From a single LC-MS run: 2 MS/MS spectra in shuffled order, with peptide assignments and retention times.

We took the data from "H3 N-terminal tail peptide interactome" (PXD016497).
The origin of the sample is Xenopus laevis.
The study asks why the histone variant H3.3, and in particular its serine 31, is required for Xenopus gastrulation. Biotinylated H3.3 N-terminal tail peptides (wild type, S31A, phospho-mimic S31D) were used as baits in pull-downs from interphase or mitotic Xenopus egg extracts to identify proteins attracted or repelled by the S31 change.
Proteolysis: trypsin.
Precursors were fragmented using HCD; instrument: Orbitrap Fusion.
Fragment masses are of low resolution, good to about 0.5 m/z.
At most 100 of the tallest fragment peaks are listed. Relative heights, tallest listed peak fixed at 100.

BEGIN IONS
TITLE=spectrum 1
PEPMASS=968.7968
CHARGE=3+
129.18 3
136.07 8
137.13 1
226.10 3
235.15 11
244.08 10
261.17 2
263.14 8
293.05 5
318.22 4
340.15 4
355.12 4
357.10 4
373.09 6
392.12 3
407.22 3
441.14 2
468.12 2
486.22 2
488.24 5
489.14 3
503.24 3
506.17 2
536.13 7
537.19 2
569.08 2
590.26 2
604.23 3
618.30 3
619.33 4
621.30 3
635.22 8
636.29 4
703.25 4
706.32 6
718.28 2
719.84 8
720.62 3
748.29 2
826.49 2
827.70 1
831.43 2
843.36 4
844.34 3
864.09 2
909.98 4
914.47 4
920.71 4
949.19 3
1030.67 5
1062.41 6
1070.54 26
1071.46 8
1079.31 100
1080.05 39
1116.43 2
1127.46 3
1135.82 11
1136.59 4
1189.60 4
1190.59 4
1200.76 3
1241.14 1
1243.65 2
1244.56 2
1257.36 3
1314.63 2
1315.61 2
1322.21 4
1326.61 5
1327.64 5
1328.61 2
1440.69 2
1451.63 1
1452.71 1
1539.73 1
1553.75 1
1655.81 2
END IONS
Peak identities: Y immonium 136.07 | a2+ 235.15 | y2-NH3+ 244.08 | y2+ 261.17 | b2+ 263.14 | y3+ 318.22 | b3+ 392.12 | y5+ 488.24 | b4+ 506.17 | b5-NH3+ 618.30 | y6+ 619.33 | b5+ 635.22 | b5+ iso1 636.29 | y7+ 706.32 | b6+ 748.29 | y8+ 843.36 | y9+ 914.47 | y19++ 1030.67 | y20++ 1079.31 | y21++ 1135.82 | y11+ 1189.60 | y23++ 1257.36 | y12+ 1326.61 | y14+ 1553.75
Sequence: VYENEIPGGQYTNLHFQAHSMGLGNK, 0.99
tR = 54.1 min

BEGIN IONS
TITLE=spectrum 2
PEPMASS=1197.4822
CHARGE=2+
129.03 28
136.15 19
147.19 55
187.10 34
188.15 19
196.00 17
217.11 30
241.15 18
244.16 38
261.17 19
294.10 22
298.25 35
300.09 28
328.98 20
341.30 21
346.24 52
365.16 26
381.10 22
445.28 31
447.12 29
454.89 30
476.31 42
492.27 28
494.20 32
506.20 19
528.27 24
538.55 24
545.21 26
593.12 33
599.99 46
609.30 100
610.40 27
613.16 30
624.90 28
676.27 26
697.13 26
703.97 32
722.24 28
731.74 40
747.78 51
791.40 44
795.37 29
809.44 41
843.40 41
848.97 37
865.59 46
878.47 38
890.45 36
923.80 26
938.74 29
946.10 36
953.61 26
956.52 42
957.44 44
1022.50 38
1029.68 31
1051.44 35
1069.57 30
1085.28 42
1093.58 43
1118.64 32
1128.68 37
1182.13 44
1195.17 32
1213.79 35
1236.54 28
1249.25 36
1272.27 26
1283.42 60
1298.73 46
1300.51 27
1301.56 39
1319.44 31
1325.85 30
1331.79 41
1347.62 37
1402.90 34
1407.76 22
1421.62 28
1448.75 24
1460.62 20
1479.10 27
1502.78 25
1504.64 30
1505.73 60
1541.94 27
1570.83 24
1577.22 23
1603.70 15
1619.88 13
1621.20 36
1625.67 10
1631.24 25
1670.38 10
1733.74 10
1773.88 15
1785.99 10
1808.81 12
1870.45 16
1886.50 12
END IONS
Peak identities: y1+ 147.19 | b2+ 187.10 | b3-H2O+ 298.25 | y2+ 365.16 | b4+ 445.28 | y3+ 494.20 | b5-H2O+ 528.27 | y4+ 609.30 | y4+ iso1 610.40 | y6+ 809.44 | b8+ 890.45 | y7+ 956.52 | y10+ 1300.51 | b13-NH3+ 1421.62 | y12+ 1504.64
Sequence: VSEETNDDGFSQEM[Oxidation]SLDEW[Dioxidation]K, 0.90
tR = 72.8 min